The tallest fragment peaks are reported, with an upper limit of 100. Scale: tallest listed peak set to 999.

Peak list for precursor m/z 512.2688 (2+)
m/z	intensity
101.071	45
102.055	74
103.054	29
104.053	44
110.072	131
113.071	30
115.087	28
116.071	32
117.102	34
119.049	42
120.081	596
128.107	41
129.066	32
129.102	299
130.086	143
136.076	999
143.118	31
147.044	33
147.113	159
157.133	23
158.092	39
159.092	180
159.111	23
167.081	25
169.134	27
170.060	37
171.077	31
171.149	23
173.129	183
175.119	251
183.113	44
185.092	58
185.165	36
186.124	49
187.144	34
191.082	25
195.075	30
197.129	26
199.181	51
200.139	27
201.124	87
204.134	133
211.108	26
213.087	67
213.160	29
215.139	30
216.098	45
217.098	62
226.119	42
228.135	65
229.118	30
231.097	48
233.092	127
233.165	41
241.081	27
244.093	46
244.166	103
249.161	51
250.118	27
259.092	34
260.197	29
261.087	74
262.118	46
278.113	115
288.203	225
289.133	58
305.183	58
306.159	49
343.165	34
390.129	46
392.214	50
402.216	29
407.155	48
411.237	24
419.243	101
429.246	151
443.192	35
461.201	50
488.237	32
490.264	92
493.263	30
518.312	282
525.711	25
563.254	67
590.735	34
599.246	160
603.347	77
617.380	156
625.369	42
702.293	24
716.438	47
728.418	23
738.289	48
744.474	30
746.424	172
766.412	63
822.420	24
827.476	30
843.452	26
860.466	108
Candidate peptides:
1. YNEVVLMR (99%)
Mods: none
Monoisotopic mass: 1022.5219 Da
Mass error: +1.1 ppm
Cleavage: one end was not made by the enzyme
Order not shown by the fragments: none
Fragment matches: 102.055 (immonium E), 104.053 (immonium M), 136.076 (immonium Y), 158.092 (y(1)-NH3), 175.119 (y(1)), 250.118 (a(2)), 261.087 (b(2)-NH3), 278.113 (b(2)), 289.133 (y(2)-NH3), 306.159 (y(2)), 390.129 (b(3)-NH3), 402.216 (y(3)-NH3), 407.155 (b(3)), 419.243 (y(3)), 518.312 (y(4)), 617.380 (y(5)), 728.418 (y(6)-H2O), 746.424 (y(6)), 860.466 (y(7))

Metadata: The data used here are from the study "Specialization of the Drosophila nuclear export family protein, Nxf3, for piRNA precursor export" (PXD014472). Origin (species): Drosophila melanogaster. Ovaries from about 100 w1118 flies lysed in RIPA buffer, Nxf3 immunoprecipitated with an antibody on protein A/G magnetic beads, trypsin-digested on beads, analysed on a Q Exactive HF and searched with SequestHT in Proteome Discoverer 2.2. Conditions of this sample: strain: w1118; material: ovary; genotype: wild type (control); time: 3-5 days old; treatment: Nxf3 immunoprecipitation; extract: anti-Nxf3 immunoprecipitate, on-bead trypsin digest. Enzyme used for proteolysis: trypsin. Note that the data were acquired on Q Exactive HF with HCD fragmentation.